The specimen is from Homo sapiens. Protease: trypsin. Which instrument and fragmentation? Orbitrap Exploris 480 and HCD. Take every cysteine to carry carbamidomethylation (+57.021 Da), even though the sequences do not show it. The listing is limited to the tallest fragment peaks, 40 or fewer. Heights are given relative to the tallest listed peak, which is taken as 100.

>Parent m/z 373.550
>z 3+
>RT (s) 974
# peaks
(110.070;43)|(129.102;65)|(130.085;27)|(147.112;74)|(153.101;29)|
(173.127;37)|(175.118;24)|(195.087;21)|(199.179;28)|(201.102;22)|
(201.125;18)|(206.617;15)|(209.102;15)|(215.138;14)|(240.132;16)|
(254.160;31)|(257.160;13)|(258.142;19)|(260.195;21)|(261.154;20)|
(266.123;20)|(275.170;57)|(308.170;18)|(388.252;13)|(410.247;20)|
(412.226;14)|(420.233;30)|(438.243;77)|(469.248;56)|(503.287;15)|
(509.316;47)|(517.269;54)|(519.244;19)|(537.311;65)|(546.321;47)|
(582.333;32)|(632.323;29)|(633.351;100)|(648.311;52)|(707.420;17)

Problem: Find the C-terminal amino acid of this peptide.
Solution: K, lysine.

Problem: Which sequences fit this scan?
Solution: RPPSVLGHAGK, probability 99%

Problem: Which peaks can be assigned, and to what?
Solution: 110.070 imm H | 129.102 y1-H2O | 130.085 y1-NH3 | 147.112 y1 | 195.087 int(GH) | 206.617 y4^2+ | 209.102 int(HA) | 254.160 b2 | 257.160 y3-H2O | 258.142 y3-NH3 | 266.123 int(GHA) | 275.170 y3 | 308.170 int(LGH) | 410.247 a4 | 412.226 y4 | 420.233 b4-H2O | 438.243 b4 | 469.248 y5 | 509.316 a5 | 537.311 b5 | 582.333 y6 | 707.420 b7

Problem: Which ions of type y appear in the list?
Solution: y1, y3, y4, y5 and y6.